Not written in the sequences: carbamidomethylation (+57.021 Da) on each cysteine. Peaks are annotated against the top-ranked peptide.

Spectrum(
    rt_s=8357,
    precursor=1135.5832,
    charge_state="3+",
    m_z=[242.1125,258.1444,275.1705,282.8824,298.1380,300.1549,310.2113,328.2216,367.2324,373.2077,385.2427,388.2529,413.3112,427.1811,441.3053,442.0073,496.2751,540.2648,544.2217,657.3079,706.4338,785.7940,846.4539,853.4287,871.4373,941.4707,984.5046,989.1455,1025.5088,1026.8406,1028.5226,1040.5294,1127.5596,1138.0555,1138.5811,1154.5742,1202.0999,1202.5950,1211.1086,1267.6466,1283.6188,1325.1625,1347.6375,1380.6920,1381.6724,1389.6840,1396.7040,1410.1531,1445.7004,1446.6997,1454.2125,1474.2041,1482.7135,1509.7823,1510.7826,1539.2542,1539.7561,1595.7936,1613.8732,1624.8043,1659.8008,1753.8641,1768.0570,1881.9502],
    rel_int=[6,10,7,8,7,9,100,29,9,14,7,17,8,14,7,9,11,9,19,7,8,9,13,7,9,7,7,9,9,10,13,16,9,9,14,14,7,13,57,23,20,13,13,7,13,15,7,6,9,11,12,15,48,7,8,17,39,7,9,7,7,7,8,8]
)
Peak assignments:
m/z 275.1705: y2
m/z 388.2529: y3
m/z 846.4539: y7
m/z 1040.5294: y9
m/z 1154.5742: y10
m/z 1283.6188: y11
m/z 1396.7040: y12
m/z 1509.7823: y13
m/z 1624.8043: y14
m/z 1753.8641: y15
m/z 1881.9502: y16
m/z 941.4707: y16++
m/z 1211.1086: y21++
m/z 1267.6466: y22++
m/z 1325.1625: y23++
m/z 1389.6840: y24++
m/z 1454.2125: y25++
m/z 1482.7135: y26++
m/z 1539.2542: y27++
m/z 1595.7936: y28++
m/z 328.2216: b3
m/z 441.3053: b4
m/z 871.4373: b8
m/z 258.1444: y2-NH3
m/z 1202.0999: y21-H2O++
m/z 1445.7004: y25-NH3++
m/z 1474.2041: y26-NH3++
m/z 310.2113: b3-H2O
m/z 853.4287: b8-H2O
m/z 1202.5950: b22-H2O++
m/z 413.3112: a4
m/z 298.1380: PAE internal
m/z 300.1549: IGE internal
m/z 385.2427: TIIG internal
m/z 427.1811: PAEE internal
m/z 540.2648: PAEEI internal
m/z 1510.7826: y13 13C
m/z 1539.7561: y27++ 13C
Sequence: ITIIGEEDLPAEEIKEDLIENGHSEEILQK, 99%
Modified residues: none | Molecular formula: C148H242N36O55 | Theoretical neutral mass: 3403.7246 Da | Explained intensity: 71% | Protein match: 3'(2'),5'-bisphosphate nucleotidase 1 (BPNT1, A0A671XM87) | Residues: 69-98 | Order taken from the database: I1-T2, P10-I14, G22-H23, S24-I27, Q29-K30

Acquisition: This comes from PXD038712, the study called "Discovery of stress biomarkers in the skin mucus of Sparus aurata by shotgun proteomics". Biological source: Sparus aurata. Conditions of this sample: material: skin mucus; treatment: hypoxia. Digested with trypsin. Spectrometer: Q Exactive.